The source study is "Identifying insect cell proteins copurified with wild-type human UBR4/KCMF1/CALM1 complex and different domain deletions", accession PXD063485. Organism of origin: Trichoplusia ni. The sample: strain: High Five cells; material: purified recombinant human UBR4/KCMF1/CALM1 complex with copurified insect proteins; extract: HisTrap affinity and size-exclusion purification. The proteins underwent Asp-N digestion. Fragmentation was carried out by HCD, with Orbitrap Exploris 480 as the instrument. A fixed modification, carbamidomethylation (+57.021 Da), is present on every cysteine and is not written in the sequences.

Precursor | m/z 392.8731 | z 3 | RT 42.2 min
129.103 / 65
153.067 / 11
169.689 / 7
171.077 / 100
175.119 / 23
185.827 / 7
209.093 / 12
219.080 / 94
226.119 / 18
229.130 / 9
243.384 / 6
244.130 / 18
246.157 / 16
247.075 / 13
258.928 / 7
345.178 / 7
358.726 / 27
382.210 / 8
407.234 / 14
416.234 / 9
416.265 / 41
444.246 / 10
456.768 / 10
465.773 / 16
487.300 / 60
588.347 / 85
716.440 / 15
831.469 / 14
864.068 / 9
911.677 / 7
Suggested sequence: DMVDKTAGLAR (firm, 99%)
Chemical formula: C48H85N15O17S | Calculated mass: 1175.5969 Da | Precursor mass error: +0.5 ppm | Share of listed intensity explained: 64% | Bonds covered: 8 of 10 | Taxon: Trichoplusia ni | Precursor neutral mass: 1175.597 Da
Identified fragments:
- y(1)+, 175.12
- y(2)+, 246.16
- y(4)+, 416.27
- y(5)+, 487.30
- y(6)+, 588.35
- y(7)+, 716.44
- y(7)++, 358.73
- y(8)+, 831.47
- y(9)++, 465.77
- b(2)+, 247.08
- y(2)-NH3+, 229.13
- y(8)-H2O++, 407.23
- y(9)-H2O++, 456.77
- a(2)+, 219.08
- int. DK, 244.13
- int. DKT, 345.18
- int. VDKT, 444.25